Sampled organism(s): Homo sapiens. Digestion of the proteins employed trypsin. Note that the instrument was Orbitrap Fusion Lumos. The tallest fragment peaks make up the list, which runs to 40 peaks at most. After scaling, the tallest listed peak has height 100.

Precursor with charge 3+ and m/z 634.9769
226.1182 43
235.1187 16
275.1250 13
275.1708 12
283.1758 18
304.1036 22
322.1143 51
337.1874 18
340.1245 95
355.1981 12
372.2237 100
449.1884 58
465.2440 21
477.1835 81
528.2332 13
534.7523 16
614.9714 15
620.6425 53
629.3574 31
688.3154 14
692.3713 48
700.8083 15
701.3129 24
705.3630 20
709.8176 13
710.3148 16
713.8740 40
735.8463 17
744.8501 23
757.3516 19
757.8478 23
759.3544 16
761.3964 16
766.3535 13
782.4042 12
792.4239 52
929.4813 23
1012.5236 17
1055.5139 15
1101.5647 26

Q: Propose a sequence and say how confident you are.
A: DSHHPAR(cit)TAHYGSLPQK
Conf.: highly likely, 85%
Other possibilities: -

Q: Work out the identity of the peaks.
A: 226.1182 int PQ | 235.1187 int HP | 275.1250 int HH | 275.1708 y2 | 322.1143 b3-H2O | 340.1245 b3 | 355.1981 y3-NH3 | 372.2237 y3 | 449.1884 a4 | 465.2440 y8²⁺ | 477.1835 b4 | 629.3574 y6 | 700.8083 b13-H2O²⁺ | 701.3129 b13-H2O²⁺+i | 705.3630 y13-NH3²⁺ | 709.8176 b13²⁺ | 710.3148 b13²⁺+i | 713.8740 y13²⁺ | 757.3516 b14-H2O²⁺ | 757.8478 b14-NH3²⁺ | 766.3535 b14²⁺ | 782.4042 y14²⁺ | 792.4239 y7 | 929.4813 y8 | 1101.5647 y10

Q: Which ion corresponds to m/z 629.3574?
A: Identity of m/z 629.3574: y6 - the last 6 residues (GSLPQK), charge 1+.